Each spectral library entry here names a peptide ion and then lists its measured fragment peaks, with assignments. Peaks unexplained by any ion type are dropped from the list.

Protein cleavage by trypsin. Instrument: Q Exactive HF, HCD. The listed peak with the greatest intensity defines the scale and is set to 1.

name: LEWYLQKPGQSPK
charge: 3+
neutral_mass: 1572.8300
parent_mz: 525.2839
peak_mz: [129.10, 130.09, 136.08, 147.11, 159.09, 215.14, 226.16, 242.15, 243.13, 244.17, 257.16, 283.14, 288.13, 298.12, 307.17, 316.13, 322.16, 331.20, 350.15, 370.17, 405.21, 426.24, 426.74, 461.18, 463.24, 479.19, 491.79, 498.27, 516.28, 573.32, 592.28, 595.32, 613.33, 657.85, 666.36, 723.42, 730.88, 741.43, 851.48, 852.46, 869.49, 982.57, 1145.63]
relInt: [0.579, 0.038, 0.302, 0.096, 0.550, 0.771, 0.078, 0.129, 0.259, 0.224, 0.041, 0.056, 0.084, 0.064, 0.068, 0.105, 0.378, 0.115, 0.236, 0.121, 0.059, 0.037, 0.068, 0.077, 0.051, 0.049, 0.119, 0.064, 0.082, 0.171, 0.039, 0.093, 1.000, 0.051, 0.125, 0.051, 0.039, 0.283, 0.047, 0.132, 0.139, 0.227, 0.068]
label: ["y1-H2O", "y1-NH3", "imm(Y)", "y1", "imm(W)", "a2", "y2-H2O", "int(LQ)", "b2", "y2", "int(QK)", "int(PGQ)", "int(EW-CO)", "int(EW-H2O)", "y6^2", "int(EW)", "int(WY-CO)", "y3", "int(WY)", "int(PGQS)", "int(YLQ)", "y8-H2O^2", "y8-NH3^2", "int(EWY-H2O)", "int(WYL)", "int(EWY)", "y9^2", "y5-H2O", "y5", "y10^2", "b4", "y6-H2O", "y6", "y11-NH3^2", "y11^2", "y7-H2O", "y12^2", "y7", "y8-H2O", "y8-NH3", "y8", "y9", "y10"]
Confidence: 0.99

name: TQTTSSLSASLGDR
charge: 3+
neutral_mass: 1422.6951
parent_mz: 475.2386
peak_mz: [101.07, 131.08, 158.09, 159.08, 161.09, 171.08, 173.13, 175.12, 183.11, 185.09, 189.09, 201.12, 203.10, 212.10, 230.11, 273.12, 330.14, 331.16, 347.17, 414.20, 460.25, 547.28, 588.26, 600.31, 618.32, 687.34, 705.35]
relInt: [0.117, 0.239, 0.160, 0.155, 0.195, 0.131, 0.258, 0.901, 0.071, 0.117, 0.179, 0.196, 0.101, 0.124, 0.434, 0.064, 0.164, 0.086, 0.856, 0.104, 0.404, 1.000, 0.125, 0.077, 0.421, 0.099, 0.607]
label: ["imm(Q)", "int(SA-CO)", "y1-NH3", "int(SA)", "int(TS-CO)", "int(TS-H2O)", "int(SL-CO)", "y1", "int(SL-H2O)", "int(TT-H2O)", "int(TS)", "int(SL)", "int(TT)", "b2-H2O", "b2", "y2-NH3", "y3-NH3", "b3", "y3", "b4-H2O", "y4", "y5", "b6-H2O", "y6-H2O", "y6", "y7-H2O", "y7"]
Confidence: 0.99